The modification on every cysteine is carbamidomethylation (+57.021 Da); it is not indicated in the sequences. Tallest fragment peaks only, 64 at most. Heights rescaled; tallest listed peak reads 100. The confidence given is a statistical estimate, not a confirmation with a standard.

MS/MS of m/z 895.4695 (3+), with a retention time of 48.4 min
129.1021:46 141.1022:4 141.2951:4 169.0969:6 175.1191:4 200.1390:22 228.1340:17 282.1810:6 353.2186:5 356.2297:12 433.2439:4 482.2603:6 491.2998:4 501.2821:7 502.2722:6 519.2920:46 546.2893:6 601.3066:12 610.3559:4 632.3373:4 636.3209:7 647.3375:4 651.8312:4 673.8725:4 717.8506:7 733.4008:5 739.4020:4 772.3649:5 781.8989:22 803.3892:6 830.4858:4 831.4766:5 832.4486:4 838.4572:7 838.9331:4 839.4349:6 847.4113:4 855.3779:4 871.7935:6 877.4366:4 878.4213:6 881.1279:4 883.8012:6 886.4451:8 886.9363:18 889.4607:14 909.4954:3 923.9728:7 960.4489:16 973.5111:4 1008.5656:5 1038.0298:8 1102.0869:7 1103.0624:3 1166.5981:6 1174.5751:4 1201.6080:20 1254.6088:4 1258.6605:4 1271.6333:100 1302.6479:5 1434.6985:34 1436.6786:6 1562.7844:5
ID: APIAEKEVAVATTTTPEKAETPNSTK [firm]
Theoretical neutral mass: 2683.3916 Da | Intensity explained: 33% | Stretches of unproven order: A11-T14, P16-K18, A19-E20, P22-K26
Annotation:
y1-H2O: 129.1021
a2: 141.1022
b2: 169.0969
b3: 282.1810
b4: 353.2186
b5: 482.2603
y5: 546.2893
y11²⁺: 601.3066
b6: 610.3559
y6: 647.3375
y12²⁺: 651.8312
b15-H2O²⁺: 733.4008
b7: 739.4020
b8: 838.4572
y8: 847.4113
y25³⁺: 871.7935
prec-H2O³⁺: 889.4607
b9: 909.4954
y18²⁺: 923.9728
y19²⁺: 973.5111
b10: 1008.5656
y20²⁺: 1038.0298
y21²⁺: 1102.0869
y22²⁺: 1166.5981
y11: 1201.6080
y24²⁺: 1258.6605
y12: 1302.6479
Likely also present: NIKYPTIAQENGTQGR, charge 2, m/z 895.46; its peaks: y1 175.1191, b2 228.1340, b3 356.2297, b4 519.2920, y9 960.4489, y11 1174.5751, y12 1271.6333, y13 1434.6985, y14 1562.7844

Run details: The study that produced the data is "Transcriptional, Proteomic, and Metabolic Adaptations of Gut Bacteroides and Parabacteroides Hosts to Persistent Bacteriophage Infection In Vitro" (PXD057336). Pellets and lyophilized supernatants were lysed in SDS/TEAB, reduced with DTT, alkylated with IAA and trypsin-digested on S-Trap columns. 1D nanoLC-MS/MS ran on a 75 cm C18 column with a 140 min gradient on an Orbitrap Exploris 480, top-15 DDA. Protein cleavage by trypsin. Peptides were fragmented with HCD and the spectra were recorded on Orbitrap Exploris 480.